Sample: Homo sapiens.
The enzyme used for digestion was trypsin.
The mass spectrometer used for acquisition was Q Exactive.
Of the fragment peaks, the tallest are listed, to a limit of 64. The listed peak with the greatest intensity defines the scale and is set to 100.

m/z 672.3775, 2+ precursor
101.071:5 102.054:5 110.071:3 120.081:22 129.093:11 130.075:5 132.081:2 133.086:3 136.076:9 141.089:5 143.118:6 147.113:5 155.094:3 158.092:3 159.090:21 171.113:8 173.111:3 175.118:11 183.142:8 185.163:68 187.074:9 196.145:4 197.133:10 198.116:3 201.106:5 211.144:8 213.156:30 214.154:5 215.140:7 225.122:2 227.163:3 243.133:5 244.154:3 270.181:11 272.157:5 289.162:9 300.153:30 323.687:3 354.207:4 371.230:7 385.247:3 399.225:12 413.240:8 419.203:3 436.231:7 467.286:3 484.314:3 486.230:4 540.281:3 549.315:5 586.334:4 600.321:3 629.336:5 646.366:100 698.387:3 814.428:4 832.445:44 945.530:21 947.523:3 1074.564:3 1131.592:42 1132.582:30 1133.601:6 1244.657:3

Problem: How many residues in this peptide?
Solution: Peptide length = 12 residues.

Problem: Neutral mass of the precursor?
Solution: Mass (neutral) 1342.740 Da, computed as (m/z − 1.00728) × 2.

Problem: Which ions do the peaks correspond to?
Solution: 102.05 imm E | 120.08 imm F | 143.12 LG-CO internal | 158.09 y1-NH3 | 159.09 imm W | 171.11 LG internal | 175.12 y1 | 185.16 a2 | 211.14 PL internal | 215.14 EL-CO internal | 225.12 EL-H2O internal | 243.13 EL internal | 270.18 b3 | 289.16 y3 | 300.15 LGE internal | 323.69 y6++ | 371.23 a4 | 399.23 b4 | 413.24 LGEL internal | 419.20 y4-NH3 | 436.23 y4 | 549.32 y5 | 629.34 y6-NH3 | 646.37 y6 | 698.39 b6 | 832.45 y7 | 945.53 y8 | 1074.56 y9 | 1131.59 y10

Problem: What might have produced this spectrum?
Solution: VLGELWPLFGGR
Chance of being right: 99%
Other candidates: none